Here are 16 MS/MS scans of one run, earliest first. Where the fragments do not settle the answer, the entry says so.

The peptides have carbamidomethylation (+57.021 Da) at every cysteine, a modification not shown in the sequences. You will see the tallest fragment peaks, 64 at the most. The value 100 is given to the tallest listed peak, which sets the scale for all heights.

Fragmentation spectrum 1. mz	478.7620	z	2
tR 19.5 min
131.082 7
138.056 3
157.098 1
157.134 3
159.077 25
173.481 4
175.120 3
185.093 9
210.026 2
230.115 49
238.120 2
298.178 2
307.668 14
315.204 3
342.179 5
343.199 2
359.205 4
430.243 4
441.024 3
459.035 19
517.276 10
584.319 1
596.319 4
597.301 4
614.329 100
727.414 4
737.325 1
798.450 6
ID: SAALPSAPSR (99%)
Explained peaks: 175.120 (y1), 359.205 (y3), 430.243 (y4), 517.276 (y5), 614.329 (y6), 307.668 (y6++), 727.414 (y7), 798.450 (y8), 159.077 (b2), 230.115 (b3), 343.199 (b4), 342.179 (y3-NH3), 596.319 (y6-H2O), 597.301 (y6-NH3), 131.082 (a2), 315.204 (a4), 157.098 (PS-CO internal), 185.093 (PS internal), 298.178 (LPS internal)

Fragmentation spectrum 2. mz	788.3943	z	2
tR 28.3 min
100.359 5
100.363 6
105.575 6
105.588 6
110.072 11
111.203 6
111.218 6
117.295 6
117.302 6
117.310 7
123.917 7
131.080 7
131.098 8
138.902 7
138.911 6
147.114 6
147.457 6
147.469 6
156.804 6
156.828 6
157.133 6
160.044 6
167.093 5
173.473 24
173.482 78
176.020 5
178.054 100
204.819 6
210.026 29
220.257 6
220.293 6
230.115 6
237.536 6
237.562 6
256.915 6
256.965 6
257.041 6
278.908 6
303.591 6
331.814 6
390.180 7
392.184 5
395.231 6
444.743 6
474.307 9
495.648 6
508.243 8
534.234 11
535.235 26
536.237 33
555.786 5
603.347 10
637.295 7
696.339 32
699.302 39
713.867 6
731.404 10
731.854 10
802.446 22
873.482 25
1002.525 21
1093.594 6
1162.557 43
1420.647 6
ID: LATQCEAAQEAQKK (99%)
Explained peaks: 147.114 (y1), 474.307 (y4), 603.347 (y5), 731.404 (y6), 802.446 (y7), 873.482 (y8), 1002.525 (y9), 1162.557 (y10), 696.339 (y12++), 731.854 (y13++), 637.295 (y11-NH3++), 157.133 (a2)

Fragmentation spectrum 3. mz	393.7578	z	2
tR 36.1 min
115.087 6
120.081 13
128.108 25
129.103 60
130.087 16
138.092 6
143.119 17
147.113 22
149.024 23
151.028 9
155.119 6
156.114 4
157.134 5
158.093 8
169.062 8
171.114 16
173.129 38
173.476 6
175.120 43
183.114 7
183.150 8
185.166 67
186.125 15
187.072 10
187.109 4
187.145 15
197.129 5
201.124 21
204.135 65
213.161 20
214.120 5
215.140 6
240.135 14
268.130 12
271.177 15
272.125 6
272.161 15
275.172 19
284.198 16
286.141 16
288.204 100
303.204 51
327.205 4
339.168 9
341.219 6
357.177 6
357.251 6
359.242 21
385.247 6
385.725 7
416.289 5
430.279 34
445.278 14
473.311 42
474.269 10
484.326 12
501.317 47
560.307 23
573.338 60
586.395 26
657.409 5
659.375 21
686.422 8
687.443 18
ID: VTIGIVGK (99%)
Explained peaks: 147.113 (y1), 204.135 (y2), 303.204 (y3), 416.289 (y4), 473.311 (y5), 586.395 (y6), 687.443 (y7), 201.124 (b2), 129.103 (y1-H2O), 130.087 (y1-NH3), 186.125 (y2-H2O), 187.109 (y2-NH3), 183.114 (b2-H2O), 173.129 (a2), 385.247 (p-NH3++), 272.161 (TIG internal), 284.198 (IGI internal), 327.205 (GIVG internal)
Further peaks fit a co-eluting peptide: KVDGLAGK [z=2] - 275.172 (y3), 445.278 (y5), 560.307 (y6), 659.375 (y7)

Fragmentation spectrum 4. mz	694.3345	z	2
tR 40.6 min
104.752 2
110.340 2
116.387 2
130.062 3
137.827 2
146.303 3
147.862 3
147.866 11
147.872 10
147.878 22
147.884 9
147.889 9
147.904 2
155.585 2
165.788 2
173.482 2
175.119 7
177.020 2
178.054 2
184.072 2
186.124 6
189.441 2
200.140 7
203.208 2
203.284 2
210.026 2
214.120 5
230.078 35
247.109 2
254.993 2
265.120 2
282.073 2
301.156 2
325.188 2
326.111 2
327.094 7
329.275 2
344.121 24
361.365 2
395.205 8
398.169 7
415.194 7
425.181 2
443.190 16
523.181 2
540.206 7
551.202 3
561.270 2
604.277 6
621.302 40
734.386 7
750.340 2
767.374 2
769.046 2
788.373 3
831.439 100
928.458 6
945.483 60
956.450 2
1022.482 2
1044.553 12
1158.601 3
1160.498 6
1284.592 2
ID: NDNVNPLPEGYR (99%)
Explained peaks: 175.119 (y1), 395.205 (y3), 621.302 (y5), 734.386 (y6), 831.439 (y7), 945.483 (y8), 1044.553 (y9), 1158.601 (y10), 230.078 (b2), 344.121 (b3), 443.190 (b4), 767.374 (b7), 604.277 (y5-NH3), 928.458 (y8-NH3), 326.111 (b3-H2O), 327.094 (b3-NH3), 425.181 (b4-H2O), 540.206 (b5-NH3), 750.340 (b7-NH3), 415.194 (a4), 186.124 (NV-CO internal), 214.120 (NV internal), 325.188 (NPL internal)

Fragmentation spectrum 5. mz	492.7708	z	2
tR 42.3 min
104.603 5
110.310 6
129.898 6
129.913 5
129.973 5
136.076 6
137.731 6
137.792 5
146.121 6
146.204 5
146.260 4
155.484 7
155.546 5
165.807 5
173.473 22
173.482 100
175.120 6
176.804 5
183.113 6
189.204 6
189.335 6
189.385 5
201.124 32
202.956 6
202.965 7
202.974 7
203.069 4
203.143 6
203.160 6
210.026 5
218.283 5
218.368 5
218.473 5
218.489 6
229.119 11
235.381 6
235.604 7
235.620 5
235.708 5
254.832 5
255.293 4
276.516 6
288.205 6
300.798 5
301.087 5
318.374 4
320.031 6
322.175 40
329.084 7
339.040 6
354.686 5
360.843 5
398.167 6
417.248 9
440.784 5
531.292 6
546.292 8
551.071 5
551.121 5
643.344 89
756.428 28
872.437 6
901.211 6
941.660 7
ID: EVLPEELR (99%)
Explained peaks: 175.120 (y1), 288.205 (y2), 417.248 (y3), 546.292 (y4), 643.344 (y5), 322.175 (y5++), 756.428 (y6), 229.119 (b2), 201.124 (a2)

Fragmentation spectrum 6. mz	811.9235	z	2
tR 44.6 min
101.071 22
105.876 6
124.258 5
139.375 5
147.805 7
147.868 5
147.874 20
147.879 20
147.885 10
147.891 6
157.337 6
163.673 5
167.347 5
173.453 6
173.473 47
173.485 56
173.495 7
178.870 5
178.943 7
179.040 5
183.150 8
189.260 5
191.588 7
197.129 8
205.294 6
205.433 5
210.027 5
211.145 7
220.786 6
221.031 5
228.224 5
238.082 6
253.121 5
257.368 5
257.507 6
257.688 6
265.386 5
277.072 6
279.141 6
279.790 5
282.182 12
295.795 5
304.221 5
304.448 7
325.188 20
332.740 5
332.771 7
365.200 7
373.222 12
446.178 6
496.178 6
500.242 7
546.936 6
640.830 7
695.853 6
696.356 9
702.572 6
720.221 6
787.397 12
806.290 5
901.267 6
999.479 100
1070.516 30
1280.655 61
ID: LTQPLAPDVAEDTPR (90%)
Explained peaks: 373.222 (y3), 787.397 (y7), 999.479 (y9), 500.242 (y9++), 1070.516 (y10), 1280.655 (y12), 640.830 (y12++), 695.853 (y13-H2O++), 197.129 (b2-H2O), 325.188 (b3-H2O), 282.182 (PLA internal), 101.071 (Imm-Q), 696.356 (y13-H2O++ isotope)

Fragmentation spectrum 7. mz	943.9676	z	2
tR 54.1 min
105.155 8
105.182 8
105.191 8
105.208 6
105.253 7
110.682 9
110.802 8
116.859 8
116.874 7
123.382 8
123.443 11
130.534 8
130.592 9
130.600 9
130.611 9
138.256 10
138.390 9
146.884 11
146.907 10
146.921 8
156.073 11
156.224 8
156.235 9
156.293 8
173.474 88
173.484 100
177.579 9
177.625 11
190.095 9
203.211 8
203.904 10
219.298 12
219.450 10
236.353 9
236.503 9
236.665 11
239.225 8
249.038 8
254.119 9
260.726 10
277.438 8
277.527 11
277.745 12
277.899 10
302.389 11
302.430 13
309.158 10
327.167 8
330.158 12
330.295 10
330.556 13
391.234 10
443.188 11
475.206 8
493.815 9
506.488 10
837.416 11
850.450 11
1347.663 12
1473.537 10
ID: NVPGATPTSPDPQYAPFK (60%)
Explained peaks: 391.234 (y3), 850.450 (y7), 1347.663 (y12), 837.416 (y16++)

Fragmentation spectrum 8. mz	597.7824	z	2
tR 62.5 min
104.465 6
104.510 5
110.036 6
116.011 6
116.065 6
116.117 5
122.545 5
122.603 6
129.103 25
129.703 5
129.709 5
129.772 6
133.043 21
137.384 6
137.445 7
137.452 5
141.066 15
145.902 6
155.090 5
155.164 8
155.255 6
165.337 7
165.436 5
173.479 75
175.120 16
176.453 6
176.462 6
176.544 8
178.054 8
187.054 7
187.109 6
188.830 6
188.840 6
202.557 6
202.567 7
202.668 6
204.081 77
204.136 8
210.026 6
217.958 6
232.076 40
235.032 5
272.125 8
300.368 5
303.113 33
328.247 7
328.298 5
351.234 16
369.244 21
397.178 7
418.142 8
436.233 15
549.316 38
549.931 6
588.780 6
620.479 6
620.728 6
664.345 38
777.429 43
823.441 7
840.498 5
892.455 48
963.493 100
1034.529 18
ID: CAADLDLFNR (99%)
Explained peaks: 175.120 (y1), 436.233 (y3), 549.316 (y4), 664.345 (y5), 777.429 (y6), 892.455 (y7), 963.493 (y8), 1034.529 (y9), 232.076 (b2), 303.113 (b3), 418.142 (b4), 133.043 (a1), 204.081 (a2), 588.780 (p-H2O++)

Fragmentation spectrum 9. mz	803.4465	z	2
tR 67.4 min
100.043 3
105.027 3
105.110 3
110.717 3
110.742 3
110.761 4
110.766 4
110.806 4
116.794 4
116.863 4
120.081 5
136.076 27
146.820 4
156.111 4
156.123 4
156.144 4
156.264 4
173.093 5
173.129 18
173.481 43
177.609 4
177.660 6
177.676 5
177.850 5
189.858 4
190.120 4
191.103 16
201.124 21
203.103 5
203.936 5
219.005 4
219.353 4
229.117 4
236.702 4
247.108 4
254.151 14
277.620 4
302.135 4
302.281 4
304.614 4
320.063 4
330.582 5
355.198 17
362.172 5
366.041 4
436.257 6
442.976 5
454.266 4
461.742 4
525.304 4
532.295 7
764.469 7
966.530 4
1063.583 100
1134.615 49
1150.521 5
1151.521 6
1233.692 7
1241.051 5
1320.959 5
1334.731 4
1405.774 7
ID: TVATVAPSDYTVLIR (99%)
Explained peaks: 764.469 (y6), 966.530 (y8), 1063.583 (y9), 532.295 (y9++), 1134.615 (y10), 1233.692 (y11), 1334.731 (y12), 1405.774 (y13), 201.124 (b2), 254.151 (b3-H2O), 355.198 (b4-H2O), 454.266 (b5-H2O), 525.304 (b6-H2O), 173.129 (a2), 173.093 (AT internal), 136.076 (Imm-Y)

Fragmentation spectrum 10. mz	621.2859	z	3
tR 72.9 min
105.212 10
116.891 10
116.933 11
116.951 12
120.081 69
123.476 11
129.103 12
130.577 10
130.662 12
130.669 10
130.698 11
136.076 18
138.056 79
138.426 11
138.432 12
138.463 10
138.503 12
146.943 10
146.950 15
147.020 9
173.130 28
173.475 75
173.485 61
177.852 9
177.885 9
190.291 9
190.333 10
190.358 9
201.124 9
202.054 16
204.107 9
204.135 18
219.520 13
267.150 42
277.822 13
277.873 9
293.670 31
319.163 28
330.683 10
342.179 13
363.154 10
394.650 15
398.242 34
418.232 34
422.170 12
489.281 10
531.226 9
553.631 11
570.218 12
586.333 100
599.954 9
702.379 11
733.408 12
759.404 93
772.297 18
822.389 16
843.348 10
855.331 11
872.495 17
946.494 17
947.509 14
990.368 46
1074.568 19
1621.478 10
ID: AM[Oxidation]SESHEMALGANVVDGK (90%)
Explained peaks: 204.135 (y2), 319.163 (y3), 418.232 (y4), 702.379 (y7), 759.404 (y8), 872.495 (y9), 1074.568 (y11), 822.389 (y16++), 394.650 (b7++), 990.368 (b9), 129.103 (y1-H2O), 855.331 (b8-CH4SO), 599.954 (p-CH4SO+++), 342.179 (GANV internal)

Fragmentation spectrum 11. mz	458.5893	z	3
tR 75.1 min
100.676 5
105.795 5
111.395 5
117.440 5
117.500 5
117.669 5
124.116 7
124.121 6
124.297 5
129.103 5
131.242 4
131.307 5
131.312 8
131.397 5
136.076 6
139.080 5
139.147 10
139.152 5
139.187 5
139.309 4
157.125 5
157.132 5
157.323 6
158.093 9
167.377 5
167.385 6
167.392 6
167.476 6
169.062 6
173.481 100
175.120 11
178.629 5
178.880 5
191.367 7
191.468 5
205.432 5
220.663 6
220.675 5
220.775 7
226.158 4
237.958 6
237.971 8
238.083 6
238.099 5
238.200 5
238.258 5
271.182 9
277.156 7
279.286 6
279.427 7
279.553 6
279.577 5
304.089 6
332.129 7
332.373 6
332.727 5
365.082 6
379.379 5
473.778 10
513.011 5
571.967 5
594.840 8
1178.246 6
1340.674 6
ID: NAELYLEPLRR (90%)
Explained peaks: 175.120 (y1), 271.182 (y4++), 473.778 (y7++), 594.840 (y9++), 169.062 (b2-NH3), 158.093 (a2), 136.076 (Imm-Y)

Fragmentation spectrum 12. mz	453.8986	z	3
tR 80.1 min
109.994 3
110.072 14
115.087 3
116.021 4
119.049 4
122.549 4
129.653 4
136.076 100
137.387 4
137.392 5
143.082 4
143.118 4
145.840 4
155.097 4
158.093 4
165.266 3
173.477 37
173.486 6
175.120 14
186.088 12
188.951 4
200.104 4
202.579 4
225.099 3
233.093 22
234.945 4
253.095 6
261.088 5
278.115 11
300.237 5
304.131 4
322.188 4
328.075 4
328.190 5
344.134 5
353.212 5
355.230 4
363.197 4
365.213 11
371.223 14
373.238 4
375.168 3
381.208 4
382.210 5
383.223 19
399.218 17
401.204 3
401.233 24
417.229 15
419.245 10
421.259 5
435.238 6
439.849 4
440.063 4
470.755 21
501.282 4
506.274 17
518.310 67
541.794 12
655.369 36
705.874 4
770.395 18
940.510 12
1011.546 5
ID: YNAAGLDHPVFR (99%)
Explained peaks: 175.120 (y1), 322.188 (y2), 421.259 (y3), 518.310 (y4), 655.369 (y5), 328.190 (y5++), 770.395 (y6), 940.510 (y8), 470.755 (y8++), 1011.546 (y9), 506.274 (y9++), 541.794 (y10++), 278.115 (b2), 158.093 (y1-NH3), 501.282 (y4-NH3), 261.088 (b2-NH3), 115.087 (AA-CO internal), 143.082 (AA internal), 186.088 (NA internal), 200.104 (AAG internal), 225.099 (DH-CO internal), 253.095 (DH internal), 110.072 (Imm-H), 136.076 (Imm-Y)

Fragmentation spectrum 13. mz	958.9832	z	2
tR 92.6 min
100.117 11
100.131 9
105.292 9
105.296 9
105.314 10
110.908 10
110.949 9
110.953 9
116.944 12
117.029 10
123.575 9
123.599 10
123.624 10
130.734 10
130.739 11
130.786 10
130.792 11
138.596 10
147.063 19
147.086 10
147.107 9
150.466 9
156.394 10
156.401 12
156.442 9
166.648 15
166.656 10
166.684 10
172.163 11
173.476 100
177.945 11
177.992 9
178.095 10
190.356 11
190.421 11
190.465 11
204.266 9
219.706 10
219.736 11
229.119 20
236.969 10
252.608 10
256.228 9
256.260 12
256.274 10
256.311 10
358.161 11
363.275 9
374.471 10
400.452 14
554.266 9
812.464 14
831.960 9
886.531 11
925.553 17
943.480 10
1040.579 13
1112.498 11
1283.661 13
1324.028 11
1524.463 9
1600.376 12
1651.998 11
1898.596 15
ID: DLEYLNEDLPELVAQR (90%)
Explained peaks: 812.464 (y7), 925.553 (y8), 1040.579 (y9), 1283.661 (y11), 229.119 (b2), 358.161 (b3)

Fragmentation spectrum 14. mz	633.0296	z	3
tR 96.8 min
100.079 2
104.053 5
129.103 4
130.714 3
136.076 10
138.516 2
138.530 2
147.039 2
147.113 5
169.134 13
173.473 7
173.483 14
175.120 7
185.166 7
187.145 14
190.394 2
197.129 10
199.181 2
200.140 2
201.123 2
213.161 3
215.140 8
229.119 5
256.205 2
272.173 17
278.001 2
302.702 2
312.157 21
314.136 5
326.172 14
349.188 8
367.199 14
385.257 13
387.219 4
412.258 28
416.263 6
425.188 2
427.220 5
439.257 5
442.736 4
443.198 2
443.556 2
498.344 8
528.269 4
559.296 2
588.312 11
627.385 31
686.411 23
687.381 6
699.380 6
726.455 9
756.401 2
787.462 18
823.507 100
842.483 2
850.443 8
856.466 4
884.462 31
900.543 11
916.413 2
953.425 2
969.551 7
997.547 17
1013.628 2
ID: TINRVDGQIITPSEILK (99%)
Explained peaks: 147.113 (y1), 187.145 (y3++), 686.411 (y6), 787.462 (y7), 900.543 (y8), 1013.628 (y9), 215.140 (b2), 699.380 (b6), 756.401 (b7), 884.462 (b8), 442.736 (b8++), 997.547 (b9), 129.103 (y1-H2O), 197.129 (b2-H2O), 312.157 (b3-NH3), 856.466 (a8), 969.551 (a9), 314.136 (PSE internal), 412.258 (GQII internal), 427.220 (PSEI internal)

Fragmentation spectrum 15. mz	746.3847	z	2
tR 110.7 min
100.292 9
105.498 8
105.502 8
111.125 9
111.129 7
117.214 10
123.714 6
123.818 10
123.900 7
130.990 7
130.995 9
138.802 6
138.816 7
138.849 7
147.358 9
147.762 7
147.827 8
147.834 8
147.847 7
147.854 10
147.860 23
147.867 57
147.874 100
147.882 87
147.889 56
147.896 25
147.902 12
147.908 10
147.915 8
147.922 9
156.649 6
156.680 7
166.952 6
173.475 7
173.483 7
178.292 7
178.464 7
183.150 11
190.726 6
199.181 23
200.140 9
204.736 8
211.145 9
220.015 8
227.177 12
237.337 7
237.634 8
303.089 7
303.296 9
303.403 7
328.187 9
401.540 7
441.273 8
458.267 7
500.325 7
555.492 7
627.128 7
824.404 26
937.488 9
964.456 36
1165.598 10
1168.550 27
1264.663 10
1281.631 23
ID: LPLGFPDEWVYR (90%)
Explained peaks: 964.456 (y7), 1168.550 (y9), 1281.631 (y10), 211.145 (b2), 183.150 (a2)

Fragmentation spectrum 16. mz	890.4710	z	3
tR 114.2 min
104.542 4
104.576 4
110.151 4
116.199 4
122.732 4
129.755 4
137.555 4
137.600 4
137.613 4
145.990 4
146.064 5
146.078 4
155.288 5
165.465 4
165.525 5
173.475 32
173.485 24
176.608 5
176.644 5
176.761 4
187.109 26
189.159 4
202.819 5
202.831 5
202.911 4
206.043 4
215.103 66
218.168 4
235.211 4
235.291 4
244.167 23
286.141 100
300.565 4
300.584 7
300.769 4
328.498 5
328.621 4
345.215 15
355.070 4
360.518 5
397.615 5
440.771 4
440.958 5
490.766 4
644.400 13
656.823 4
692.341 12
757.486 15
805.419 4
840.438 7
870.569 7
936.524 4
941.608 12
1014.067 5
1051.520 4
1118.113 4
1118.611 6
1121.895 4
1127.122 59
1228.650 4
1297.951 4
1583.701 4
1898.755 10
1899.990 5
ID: DVAMPEGVRPATNENFAILSVLTPK (90%)
Explained peaks: 244.167 (y2), 345.215 (y3), 644.400 (y6), 757.486 (y7), 870.569 (y8), 941.608 (y9), 1014.067 (y19++), 1127.122 (y21++), 215.103 (b2), 286.141 (b3), 1118.113 (y21-H2O++), 1118.611 (y21-NH3++), 187.109 (a2)

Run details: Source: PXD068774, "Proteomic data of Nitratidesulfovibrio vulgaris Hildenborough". This sample is of Nitratidesulfovibrio vulgaris str. Hildenborough origin. The study examines how the sulfonamide antibiotic sulfamethoxazole (SMX) affects the physiology and proteome of the sulfate-reducing bacterium Nitratidesulfovibrio vulgaris Hildenborough, which transforms SMX anaerobically. Triplicate cultures grown on hydrogen plus acetate with sulfate, with or without 100 µM SMX, and SMX cultures grown with lactate and sulfate were harvested in stationary phase for label-free shotgun proteomics. Cell pellets freeze-thaw lysed, deoxycholate, DTT/IAA, in-solution trypsin digestion, BSA spike, C18 ziptip desalting; nanoLC C18 120-min gradient, Orbitrap Fusion positive mode, CID MS2 in ion trap, label-free. Recorded for this sample: strain: Hildenborough DSM 644; material: whole cell pellet; treatment: no sulfamethoxazole; dose: 0 µM; medium: hydrogen, acetate, sulfate; time: day 31, late stationary phase; extract: tryptic digest of crude extract. Enzyme used for proteolysis: trypsin. Fragmentation was carried out by HCD, with Orbitrap Fusion as the instrument.